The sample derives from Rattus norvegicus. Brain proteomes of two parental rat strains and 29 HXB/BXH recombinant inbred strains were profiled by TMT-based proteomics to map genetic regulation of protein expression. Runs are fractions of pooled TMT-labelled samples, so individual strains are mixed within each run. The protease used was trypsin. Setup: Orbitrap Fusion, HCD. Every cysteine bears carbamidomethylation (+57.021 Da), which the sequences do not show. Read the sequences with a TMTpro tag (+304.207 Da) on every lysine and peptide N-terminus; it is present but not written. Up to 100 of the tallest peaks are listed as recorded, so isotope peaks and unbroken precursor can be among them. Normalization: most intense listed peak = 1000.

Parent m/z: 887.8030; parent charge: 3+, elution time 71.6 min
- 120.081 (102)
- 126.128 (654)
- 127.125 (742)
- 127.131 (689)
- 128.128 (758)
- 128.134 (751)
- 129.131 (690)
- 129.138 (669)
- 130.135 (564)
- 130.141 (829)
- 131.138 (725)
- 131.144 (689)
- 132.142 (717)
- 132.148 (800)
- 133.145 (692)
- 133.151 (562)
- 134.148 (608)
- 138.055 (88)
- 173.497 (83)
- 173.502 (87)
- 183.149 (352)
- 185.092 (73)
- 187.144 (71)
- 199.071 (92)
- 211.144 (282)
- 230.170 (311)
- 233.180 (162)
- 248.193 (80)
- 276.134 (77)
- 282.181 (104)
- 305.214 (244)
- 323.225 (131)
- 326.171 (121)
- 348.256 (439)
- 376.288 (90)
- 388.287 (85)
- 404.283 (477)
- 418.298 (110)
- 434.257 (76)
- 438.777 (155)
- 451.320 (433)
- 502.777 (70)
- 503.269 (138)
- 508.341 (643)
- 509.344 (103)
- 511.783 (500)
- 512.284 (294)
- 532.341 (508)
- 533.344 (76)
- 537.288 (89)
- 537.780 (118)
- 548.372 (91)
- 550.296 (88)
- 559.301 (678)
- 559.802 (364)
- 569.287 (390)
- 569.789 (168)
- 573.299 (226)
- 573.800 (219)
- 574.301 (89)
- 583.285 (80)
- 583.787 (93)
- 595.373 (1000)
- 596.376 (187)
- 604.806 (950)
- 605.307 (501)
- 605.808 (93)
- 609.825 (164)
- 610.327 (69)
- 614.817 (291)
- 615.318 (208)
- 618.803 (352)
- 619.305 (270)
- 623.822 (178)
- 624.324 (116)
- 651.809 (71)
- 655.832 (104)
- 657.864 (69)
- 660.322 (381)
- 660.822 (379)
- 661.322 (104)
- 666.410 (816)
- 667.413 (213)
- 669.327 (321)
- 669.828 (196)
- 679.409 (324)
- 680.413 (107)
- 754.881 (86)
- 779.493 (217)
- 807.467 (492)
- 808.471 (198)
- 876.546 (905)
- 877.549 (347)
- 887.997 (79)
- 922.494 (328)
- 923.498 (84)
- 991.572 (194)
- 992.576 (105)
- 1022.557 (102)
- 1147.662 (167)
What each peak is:
y_1	451.320
y_2	508.341
y_3	595.373
y_4	666.410
y_5	779.493
y_6	876.546
y_6^2	438.777
y_7	991.572
y_9	1147.662
b_1	404.283
b_2	532.341
b_3	679.409
b_4	807.467
b_5	922.494
a_1	376.288
internal PLA	282.181
internal DPL	326.171
imm F	120.081
cleaved tag	305.214
tag reporter	126.128
tag reporter	127.125
tag reporter	127.131
tag reporter	128.128
tag reporter	128.134
tag reporter	129.131
tag reporter	129.138
tag reporter	130.135
tag reporter	130.141
tag reporter	131.138
tag reporter	131.144
tag reporter	132.142
tag reporter	132.148
tag reporter	133.145
tag reporter	133.151
tag reporter	134.148
y_2+i	509.344
b_2+i	533.344
y_3+i	596.376
y_4+i	667.413
b_3+i	680.413
b_4+i	808.471
y_6+i	877.549
b_5+i	923.498
y_7+i	992.576
Rank 1: VQFQDM(ox)CATIGVDPLASGK (prob. 99%)
Theoretical neutral mass: 2660.3799 Da
Precursor error: +2.7 ppm
Explained intensity: 64%
Bond coverage: 13 of 18
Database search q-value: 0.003
Source protein: Vacuolar-sorting protein SNF8 (Snf8, Q5RK19)
Protein's organism: Rattus norvegicus
Observed mass: 2660.387 Da
Order taken from the database: M6-I10, G11-V12